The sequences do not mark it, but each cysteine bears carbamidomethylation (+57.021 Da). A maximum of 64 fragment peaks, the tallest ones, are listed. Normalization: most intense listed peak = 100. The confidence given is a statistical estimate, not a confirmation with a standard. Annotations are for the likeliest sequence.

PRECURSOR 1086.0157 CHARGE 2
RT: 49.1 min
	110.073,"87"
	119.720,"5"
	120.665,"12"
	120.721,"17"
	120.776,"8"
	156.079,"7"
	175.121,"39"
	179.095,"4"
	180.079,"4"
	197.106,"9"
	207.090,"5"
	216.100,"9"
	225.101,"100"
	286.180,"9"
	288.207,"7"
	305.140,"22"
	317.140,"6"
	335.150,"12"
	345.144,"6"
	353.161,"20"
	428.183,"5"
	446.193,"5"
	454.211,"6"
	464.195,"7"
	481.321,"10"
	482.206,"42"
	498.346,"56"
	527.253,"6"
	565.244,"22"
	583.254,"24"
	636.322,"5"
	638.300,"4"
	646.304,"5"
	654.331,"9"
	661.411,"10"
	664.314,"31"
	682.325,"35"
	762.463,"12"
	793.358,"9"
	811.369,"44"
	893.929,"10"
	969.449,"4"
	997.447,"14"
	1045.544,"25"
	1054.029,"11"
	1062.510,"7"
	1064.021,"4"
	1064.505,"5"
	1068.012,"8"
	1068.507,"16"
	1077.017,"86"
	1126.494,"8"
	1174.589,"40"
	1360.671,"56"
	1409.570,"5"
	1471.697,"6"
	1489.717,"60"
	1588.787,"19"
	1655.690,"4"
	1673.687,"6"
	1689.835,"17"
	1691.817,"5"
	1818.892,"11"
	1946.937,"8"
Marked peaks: {"immonium H": 110.073, "y1": 175.121, "a2": 197.106, "b2-H2O": 207.090, "int. SQ": 216.100, "b2": 225.101, "y2": 288.207, "b3-H2O": 335.150, "int. SQE": 345.144, "b3": 353.161, "int. SQET": 446.193, "a4": 454.211, "b4-H2O": 464.195, "y4-NH3": 481.321, "b4": 482.206, "y4": 498.346, "b5-H2O": 565.244, "b5": 583.254, "a6": 654.331, "y5": 661.411, "b6-H2O": 664.314, "b6": 682.325, "y6": 762.463, "b7-H2O": 793.358, "b7": 811.369, "a8": 969.449, "b8": 997.447, "y9": 1045.544, "prec-H2O++": 1077.017, "b9": 1126.494, "y10": 1174.589, "y11": 1360.671, "b12": 1409.570, "y12-H2O": 1471.697, "y12": 1489.717, "y13": 1588.787, "b14-H2O": 1655.690, "b14": 1673.687, "y14": 1689.835, "y15": 1818.892, "y16": 1946.937}
Hits:
- HSQETVEWEN[Ammonia-loss]GETYPLIR (confidence 70%)

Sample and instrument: Sample conditions: material: bacterial cells; medium: meat simulation medium; time: exponential growth phase. Cleavage enzyme: trypsin. Setup: Q Exactive HF-X, HCD.